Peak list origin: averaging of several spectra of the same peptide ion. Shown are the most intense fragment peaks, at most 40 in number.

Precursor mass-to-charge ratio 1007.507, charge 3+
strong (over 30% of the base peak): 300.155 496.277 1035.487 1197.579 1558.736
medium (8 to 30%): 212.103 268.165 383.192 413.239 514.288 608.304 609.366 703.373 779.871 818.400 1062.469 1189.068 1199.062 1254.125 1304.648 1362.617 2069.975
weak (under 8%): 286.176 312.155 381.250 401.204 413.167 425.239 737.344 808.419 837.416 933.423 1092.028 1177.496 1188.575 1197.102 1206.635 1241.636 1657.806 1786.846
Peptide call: DIALTIPNLPADEVPVGKDEN(deam)DNVEVSR, very high
Bonds covered: 15 of 27
From protein: Serine--tRNA ligase (serS, P0A8L1)
Residues the ladder does not order: D1-A3, P7-N8, P10-D12, P15-V16, G17-K18, N23-R28
Annotation:
  212.10 int PN
  268.17 int ALT-H2O
  286.18 int ALT
  300.16 b3
  413.17 int PADE
  413.24 b4
  425.24 int EVPV
  496.28 b5-H2O
  514.29 b5
  608.30 int PNLPAD
  609.37 b6-H2O
  703.37 y6
  779.87 y14²⁺
  818.40 y7
  933.42 y8
  1035.49 y19²⁺
  1062.47 y9
  1092.03 y20²⁺
  1177.50 y10
  1188.58 y22-H2O²⁺
  1189.07 y22-NH3²⁺
  1197.58 y22²⁺
  1254.13 y23²⁺
  1304.65 y24²⁺
  1362.62 y12
  1558.74 y14
  1657.81 y15
  1786.85 y16
  2069.98 y19

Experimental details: Sample origin: Escherichia coli. Fragmentation: HCD.